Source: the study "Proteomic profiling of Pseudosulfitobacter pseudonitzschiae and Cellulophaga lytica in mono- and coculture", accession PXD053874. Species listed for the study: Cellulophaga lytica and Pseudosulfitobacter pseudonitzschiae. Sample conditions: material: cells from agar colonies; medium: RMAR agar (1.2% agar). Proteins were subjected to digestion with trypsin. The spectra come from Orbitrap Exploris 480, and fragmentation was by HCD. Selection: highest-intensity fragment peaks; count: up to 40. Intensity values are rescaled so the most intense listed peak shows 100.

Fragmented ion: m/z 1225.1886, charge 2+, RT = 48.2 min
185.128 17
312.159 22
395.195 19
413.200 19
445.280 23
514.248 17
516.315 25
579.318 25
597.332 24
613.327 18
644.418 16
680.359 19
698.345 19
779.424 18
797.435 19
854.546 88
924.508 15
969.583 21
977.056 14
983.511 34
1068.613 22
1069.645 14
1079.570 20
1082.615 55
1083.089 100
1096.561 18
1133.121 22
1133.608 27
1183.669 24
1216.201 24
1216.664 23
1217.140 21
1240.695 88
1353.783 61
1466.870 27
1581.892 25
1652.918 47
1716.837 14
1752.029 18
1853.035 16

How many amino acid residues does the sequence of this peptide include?
24 residues.

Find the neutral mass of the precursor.
2448.363 Da. Working: subtract the proton mass 1.00728 from the m/z, then multiply by 2.

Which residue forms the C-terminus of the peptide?
It is lysine (K).

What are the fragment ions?
m/z 185.128: b2
m/z 312.159: internal PDV
m/z 445.280: y4
m/z 516.315: y5
m/z 579.318: b6-H2O
m/z 597.332: b6
m/z 644.418: y6
m/z 680.359: b7-H2O
m/z 779.424: b8-H2O
m/z 797.435: b8
m/z 854.546: y8
m/z 969.583: y9
m/z 983.511: b10
m/z 1082.615: y21²⁺
m/z 1133.121: y22²⁺
m/z 1183.669: y11
m/z 1216.664: precursor-NH3²⁺
m/z 1240.695: y12
m/z 1353.783: y13
m/z 1466.870: y14
m/z 1581.892: y15
m/z 1652.918: y16
m/z 1853.035: y18

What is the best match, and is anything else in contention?
LATPDVTVADIIGDVDPIKAANLK
Assignment confidence: 0.99

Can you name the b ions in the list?
b2, b6, b8 and b10.